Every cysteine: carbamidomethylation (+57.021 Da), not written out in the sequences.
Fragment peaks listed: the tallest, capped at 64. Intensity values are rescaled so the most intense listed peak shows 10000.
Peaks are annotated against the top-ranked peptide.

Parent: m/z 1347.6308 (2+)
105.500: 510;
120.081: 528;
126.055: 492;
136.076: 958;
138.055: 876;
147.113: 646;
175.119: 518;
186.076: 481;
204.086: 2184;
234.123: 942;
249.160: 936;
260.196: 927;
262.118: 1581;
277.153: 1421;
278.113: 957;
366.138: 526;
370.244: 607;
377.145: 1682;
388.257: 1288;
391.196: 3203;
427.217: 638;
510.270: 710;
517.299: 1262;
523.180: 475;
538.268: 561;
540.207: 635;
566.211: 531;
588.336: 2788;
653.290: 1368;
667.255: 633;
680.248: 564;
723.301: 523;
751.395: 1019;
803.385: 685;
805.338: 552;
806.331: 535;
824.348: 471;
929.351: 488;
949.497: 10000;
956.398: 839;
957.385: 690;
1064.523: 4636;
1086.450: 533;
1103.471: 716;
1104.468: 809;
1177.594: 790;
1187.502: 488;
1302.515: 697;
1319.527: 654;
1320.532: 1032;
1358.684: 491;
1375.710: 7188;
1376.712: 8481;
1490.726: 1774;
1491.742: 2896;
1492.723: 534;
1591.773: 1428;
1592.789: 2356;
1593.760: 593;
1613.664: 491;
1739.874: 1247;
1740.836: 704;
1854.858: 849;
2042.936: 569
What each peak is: y1 +K = 147.113, y2 +L = 260.196, y3 +Q = 388.257, y4 +E = 517.299, y5 +A = 588.336, y6 +Y = 751.395, y8 +PT = 949.497, y9 +D = 1064.523, y10 +I = 1177.594, y12 +PT = 1375.710, y13 +D = 1490.726, y14 +T = 1591.773, b2 +LY = 277.153, b3 +N = 391.196, b4 +F = 538.268, b5 +D = 653.290, b8 +STD = 956.398, b9 +F = 1103.471, b11 +TD = 1319.527, y3-H2O = 370.244, y12-NH3 = 1358.684, b6-NH3 = 723.301, b7-NH3 = 824.348, b9-NH3 = 1086.450, b10-NH3 = 1187.502, b11-NH3 = 1302.515, a2 = 249.160, a4 = 510.270, int NF-CO = 234.123, int NF = 262.118, int YN = 278.113, int NFD = 377.145, int DPTI = 427.217, int YNFD = 540.207, immonium F = 120.081, immonium Y = 136.076, b9 M+1 = 1104.468, b11 M+1 = 1320.532, y12 M+1 = 1376.712, y13 M+1 = 1491.742, y14 M+1 = 1592.789
Plausible peptides:
1) LYNFDSTDFTDPTIDPTYAEQLK, probability 99%
Modified residues: none
Chemical formula: C122H176N26O43
Monoisotopic mass: 2693.2385 Da
Intensity explained: 82%
Protein: Peroxidase (AXG93_4698s1150, A0A176VKJ0)
Location: 204-226
Protein's organism: Marchantia polymorpha
Order taken from the database: L1-Y2, S6-D8, P12-T13, P16-T17

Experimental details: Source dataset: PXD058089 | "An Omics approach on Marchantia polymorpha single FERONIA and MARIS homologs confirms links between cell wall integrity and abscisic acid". Source species: Marchantia polymorpha. Sample conditions: run type: fraction series; material: thallus with rhizoids; pooled conditions: Tak-1, Tak-2, Mpfer-1, Mpmri-1; extract: strong cation exchange fractionation; fraction: SCX fraction 5. Protein cleavage by trypsin. Mass spectrometer Q Exactive Plus, fragmentation HCD.